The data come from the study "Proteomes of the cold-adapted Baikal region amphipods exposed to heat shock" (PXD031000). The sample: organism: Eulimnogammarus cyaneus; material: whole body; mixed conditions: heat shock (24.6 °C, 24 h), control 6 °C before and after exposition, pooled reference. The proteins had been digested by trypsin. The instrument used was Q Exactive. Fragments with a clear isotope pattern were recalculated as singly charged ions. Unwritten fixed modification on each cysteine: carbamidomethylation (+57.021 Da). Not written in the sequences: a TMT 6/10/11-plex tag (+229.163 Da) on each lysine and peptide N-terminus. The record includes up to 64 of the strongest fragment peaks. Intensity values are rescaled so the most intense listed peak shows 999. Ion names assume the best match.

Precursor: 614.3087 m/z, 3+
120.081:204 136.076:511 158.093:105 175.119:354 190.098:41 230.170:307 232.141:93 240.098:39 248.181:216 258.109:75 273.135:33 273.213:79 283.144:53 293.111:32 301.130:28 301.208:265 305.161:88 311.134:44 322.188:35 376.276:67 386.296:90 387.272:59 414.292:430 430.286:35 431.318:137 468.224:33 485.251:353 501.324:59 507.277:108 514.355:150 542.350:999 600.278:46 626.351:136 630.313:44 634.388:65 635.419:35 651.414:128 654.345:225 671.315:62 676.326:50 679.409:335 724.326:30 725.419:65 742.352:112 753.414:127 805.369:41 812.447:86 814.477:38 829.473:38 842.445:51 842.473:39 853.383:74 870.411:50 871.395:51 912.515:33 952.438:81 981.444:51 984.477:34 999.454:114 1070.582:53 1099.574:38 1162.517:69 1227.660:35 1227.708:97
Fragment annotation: {"542.350": "b3", "136.076": "imm. Y", "414.292": "b2", "175.119": "y1", "679.409": "b4", "230.170": "tag ion", "301.208": "b1", "120.081": "imm. F", "514.355": "a3", "651.414": "a4", "999.454": "y8", "742.352": "y6", "158.093": "y1-NH3", "386.296": "a2", "305.161": "y2-NH3", "273.213": "a1", "258.109": "EQ internal", "853.383": "y7-NH3", "1162.517": "y9", "671.315": "y5", "981.444": "y8-H2O", "870.411": "y7", "240.098": "EQ-H2O internal", "842.473": "b5", "814.477": "a5", "1099.574": "b7", "322.188": "y2", "273.135": "HY-CO internal", "293.111": "YE internal", "301.130": "HY internal"}
Peptide candidates:
* AIQHYEQASDFFR (99%)
Modifications: only the fixed ones | Molecular formula: C81[13C]4H122N21[15N]O24 | Monoisotopic mass: 1839.9107 Da | Explained intensity: 64% | Bond coverage: 10 of 12 | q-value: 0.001 | Order not fixed by the main ion series: S9-F11